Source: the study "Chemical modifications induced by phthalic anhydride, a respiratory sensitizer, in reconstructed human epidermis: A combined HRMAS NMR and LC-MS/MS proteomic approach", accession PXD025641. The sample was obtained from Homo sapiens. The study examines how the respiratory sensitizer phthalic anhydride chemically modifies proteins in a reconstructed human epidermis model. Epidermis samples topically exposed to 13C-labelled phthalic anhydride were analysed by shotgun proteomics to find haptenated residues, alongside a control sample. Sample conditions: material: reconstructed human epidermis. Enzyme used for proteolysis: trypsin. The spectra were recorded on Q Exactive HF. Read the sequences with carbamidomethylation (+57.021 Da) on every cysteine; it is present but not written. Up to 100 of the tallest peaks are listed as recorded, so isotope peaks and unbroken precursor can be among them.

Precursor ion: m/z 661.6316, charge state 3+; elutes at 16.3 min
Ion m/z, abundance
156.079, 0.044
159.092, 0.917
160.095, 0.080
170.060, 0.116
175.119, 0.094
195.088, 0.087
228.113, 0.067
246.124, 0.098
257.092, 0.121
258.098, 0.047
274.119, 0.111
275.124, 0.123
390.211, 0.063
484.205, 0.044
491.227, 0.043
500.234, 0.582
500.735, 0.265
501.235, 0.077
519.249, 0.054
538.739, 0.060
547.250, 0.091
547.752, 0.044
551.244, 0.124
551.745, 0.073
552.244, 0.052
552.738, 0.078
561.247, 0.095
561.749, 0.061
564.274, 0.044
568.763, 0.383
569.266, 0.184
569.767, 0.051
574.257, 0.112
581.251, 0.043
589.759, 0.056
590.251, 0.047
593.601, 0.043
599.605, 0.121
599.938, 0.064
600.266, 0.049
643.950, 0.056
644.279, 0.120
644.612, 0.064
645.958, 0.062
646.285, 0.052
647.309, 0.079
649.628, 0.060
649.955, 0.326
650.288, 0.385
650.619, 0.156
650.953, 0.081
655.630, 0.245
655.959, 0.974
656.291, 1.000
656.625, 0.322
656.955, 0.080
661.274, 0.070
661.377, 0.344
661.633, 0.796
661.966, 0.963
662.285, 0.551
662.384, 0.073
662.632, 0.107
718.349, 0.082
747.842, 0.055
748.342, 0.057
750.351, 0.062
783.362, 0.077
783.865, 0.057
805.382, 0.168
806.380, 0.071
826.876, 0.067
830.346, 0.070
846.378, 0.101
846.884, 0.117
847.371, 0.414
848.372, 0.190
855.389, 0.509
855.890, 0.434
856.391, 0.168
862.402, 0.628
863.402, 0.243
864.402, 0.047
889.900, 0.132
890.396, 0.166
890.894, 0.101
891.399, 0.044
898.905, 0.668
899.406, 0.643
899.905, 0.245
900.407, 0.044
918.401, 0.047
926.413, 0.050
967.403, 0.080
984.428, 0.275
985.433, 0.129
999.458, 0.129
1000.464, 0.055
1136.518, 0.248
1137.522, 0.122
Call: WSGSASRN(deam)HHGSAQEQSR
Certainty: 98%
Competing matches: n/a
Modified residues: deamidation on N8 | Error: -0.5 ppm | Backbone bonds with an ion: 14 of 17 | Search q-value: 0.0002 | Measured neutral mass: 1981.873 Da | Residues whose order the peaks leave open: S6-N8, Q16-S17
Ion assignments:
159.09  W immonium
160.10  W immonium isotope
175.12  y1
195.09  int. HG
246.12  a2
274.12  b2
275.12  int. HH
390.21  y3
484.21  b9-NH3^2
491.23  y9-H2O^2
500.23  y9^2
500.74  y9^2 isotope
501.24  y9^2 2nd isotope
519.25  y4
552.74  b10-NH3^2
561.25  b10^2
561.75  b10^2 isotope
568.76  y10^2
569.27  y10^2 isotope
569.77  y10^2 2nd isotope
581.25  b11-NH3^2
589.76  b11^2
599.61  y17^3
599.94  y17^3 isotope
600.27  y17^3 2nd isotope
647.31  y5
655.63  precursor-H2O^3
655.96  precursor-NH3^3
656.29  precursor-NH3^3 isotope
656.63  precursor-NH3^3 2nd isotope
656.96  precursor-NH3^3 3rd isotope
661.63  precursor^3
661.97  precursor^3 isotope
718.35  y6
747.84  y13^2
748.34  y13^2 isotope
783.36  y14^2
783.87  y14^2 isotope
805.38  y7
806.38  y7 isotope
826.88  y15^2
830.35  b8-NH3
846.38  y16-H2O^2
846.88  y16-NH3^2
847.37  b8
848.37  b8 isotope
855.39  y16^2
855.89  y16^2 isotope
856.39  y16^2 2nd isotope
862.40  y8
863.40  y8 isotope
864.40  y8 2nd isotope
889.90  y17-H2O^2
890.40  y17-NH3^2
890.89  y17-NH3^2 isotope
891.40  y17-NH3^2 2nd isotope
898.91  y17^2
899.41  y17^2 isotope
899.91  y17^2 2nd isotope
900.41  y17^2 3rd isotope
967.40  b9-NH3
984.43  b9
985.43  b9 isotope
999.46  y9
1000.46  y9 isotope
1136.52  y10
1137.52  y10 isotope